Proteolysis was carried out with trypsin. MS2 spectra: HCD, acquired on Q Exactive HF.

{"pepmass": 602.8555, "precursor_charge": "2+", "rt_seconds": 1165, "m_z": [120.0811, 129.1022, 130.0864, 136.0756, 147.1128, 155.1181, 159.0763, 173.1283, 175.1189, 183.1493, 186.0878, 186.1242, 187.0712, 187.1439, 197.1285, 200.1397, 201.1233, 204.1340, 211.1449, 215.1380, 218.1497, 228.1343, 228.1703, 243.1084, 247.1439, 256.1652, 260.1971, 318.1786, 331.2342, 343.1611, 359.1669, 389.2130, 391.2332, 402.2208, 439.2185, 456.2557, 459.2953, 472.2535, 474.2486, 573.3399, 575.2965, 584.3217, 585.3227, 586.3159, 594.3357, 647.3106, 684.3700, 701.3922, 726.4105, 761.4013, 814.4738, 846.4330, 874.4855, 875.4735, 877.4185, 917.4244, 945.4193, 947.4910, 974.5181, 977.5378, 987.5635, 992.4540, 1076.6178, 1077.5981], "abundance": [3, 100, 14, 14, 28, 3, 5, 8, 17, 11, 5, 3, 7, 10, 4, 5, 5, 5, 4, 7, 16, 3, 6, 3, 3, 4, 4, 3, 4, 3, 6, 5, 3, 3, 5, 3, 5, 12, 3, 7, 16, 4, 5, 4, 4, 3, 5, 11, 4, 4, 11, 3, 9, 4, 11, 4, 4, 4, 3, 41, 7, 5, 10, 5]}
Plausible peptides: {"KVYLQNGAIAK": "firm, 99%"}
Mods: none
Molecular formula: C55H93N15O15
Theoretical neutral mass: 1203.6976 Da
Mass error: -0.9 ppm
Bond coverage: 10 of 10
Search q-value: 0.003
Neutral mass: 1203.696 Da
Specificity: one end was not made by the enzyme
Order not fixed by the main ion series: none
Explained peaks: 129.10 [y1-H2O], 977.54 [y9], 147.11 [y1], 218.15 [y2], 136.08 [imm Y], 130.09 [y1-NH3], 701.39 [y7], 814.47 [y8], 1076.62 [y10], 874.49 [b8], 573.34 [y6], 987.56 [b9], 228.17 [b2], 684.37 [y7-NH3], 200.14 [y2-H2O], 201.12 [y2-NH3], 459.30 [y5], 594.34 [p-NH3++], 256.17 [int AIA], 211.14 [b2-NH3], 331.23 [y3], 391.23 [b3], 243.11 [int NGA], 402.22 [b7++]